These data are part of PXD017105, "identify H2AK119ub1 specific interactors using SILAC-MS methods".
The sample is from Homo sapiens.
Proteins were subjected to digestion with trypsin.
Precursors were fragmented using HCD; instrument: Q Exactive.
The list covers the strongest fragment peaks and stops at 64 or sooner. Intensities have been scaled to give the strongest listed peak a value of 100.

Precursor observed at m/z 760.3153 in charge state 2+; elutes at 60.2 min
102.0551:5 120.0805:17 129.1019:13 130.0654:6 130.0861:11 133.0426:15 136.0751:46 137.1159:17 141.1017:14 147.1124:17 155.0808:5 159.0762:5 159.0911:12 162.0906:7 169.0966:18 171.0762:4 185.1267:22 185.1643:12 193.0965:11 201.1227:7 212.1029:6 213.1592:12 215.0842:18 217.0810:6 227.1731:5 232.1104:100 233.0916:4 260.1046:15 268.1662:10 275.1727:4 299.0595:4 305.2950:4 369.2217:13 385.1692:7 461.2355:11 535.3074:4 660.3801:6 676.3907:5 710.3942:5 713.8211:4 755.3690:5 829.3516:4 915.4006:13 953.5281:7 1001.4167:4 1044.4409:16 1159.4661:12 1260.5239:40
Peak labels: 232.11 = a2 | 1260.52 = y9 | 185.13 = y1 | 120.08 = imm F | 1044.44 = y7 | 260.10 = b2 | 133.04 = a1 | 915.40 = y6 | 1159.47 = y8 | 461.24 = y3 | 201.12 = int(VT) | 217.08 = int(TD) | 755.37 = y5 | 102.06 = imm E
Candidate: C(cam)VTDEC(cam)FFFER(+10) (99%)
Modified residues: carbamidomethylation on C1, carbamidomethylation on C6 and a heavy SILAC label on R11
Molecular formula: C60[13C]6H92N12[15N]4O21S2
Calculated monoisotopic mass: 1518.6147 Da
Precursor error: +0.9 ppm
Protein: Fibroblast growth factor 2 (FGF2, P09038)
Residues: 229-239